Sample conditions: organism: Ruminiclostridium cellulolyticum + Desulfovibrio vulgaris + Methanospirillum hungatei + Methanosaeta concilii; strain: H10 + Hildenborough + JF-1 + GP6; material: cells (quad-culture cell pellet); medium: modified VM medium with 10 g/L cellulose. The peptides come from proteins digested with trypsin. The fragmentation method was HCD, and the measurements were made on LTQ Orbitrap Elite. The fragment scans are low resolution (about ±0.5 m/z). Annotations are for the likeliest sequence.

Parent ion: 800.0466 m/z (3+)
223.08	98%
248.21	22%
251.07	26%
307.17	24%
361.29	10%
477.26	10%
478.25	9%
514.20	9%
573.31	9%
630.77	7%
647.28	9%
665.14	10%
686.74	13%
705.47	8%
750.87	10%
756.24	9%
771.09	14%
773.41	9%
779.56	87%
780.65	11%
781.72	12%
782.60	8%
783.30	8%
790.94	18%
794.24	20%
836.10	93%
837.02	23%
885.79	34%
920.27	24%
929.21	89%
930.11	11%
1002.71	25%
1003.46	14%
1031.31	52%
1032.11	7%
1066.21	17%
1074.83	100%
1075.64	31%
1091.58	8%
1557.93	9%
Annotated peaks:
| m/z | ion |
|---|---|
| 248.21 | y2 +TK |
| 477.26 | y4 +ND |
| 647.28 | y6 +GI |
| 1091.58 | y10 |
| 686.74 | y13^2+ +SGH |
| 750.87 | y14^2+ +Q |
| 1557.93 | y15 +G |
| 779.56 | y15^2+ |
| 836.10 | y16^2+ +L |
| 885.79 | y17^2+ +V |
| 929.21 | y18^2+ +S |
| 1002.71 | y19^2+ +F |
| 1031.31 | y20^2+ +G |
| 1074.83 | y21^2+ +S |
| 251.07 | b2 +SY |
| 573.31 | y5-17 |
| 223.08 | a2 |
| 794.24 | p-18^3+ |
Best candidate: SYSGFSVLGQSGHTQNTGINDTK 99%
Modifications: none
Bonds covered: 13 of 22
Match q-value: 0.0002
Species: Ruminiclostridium cellulolyticum
Stretches of unproven order: S1-Y2, S11-H13, T14-T17, G18-I19, N20-D21, T22-K23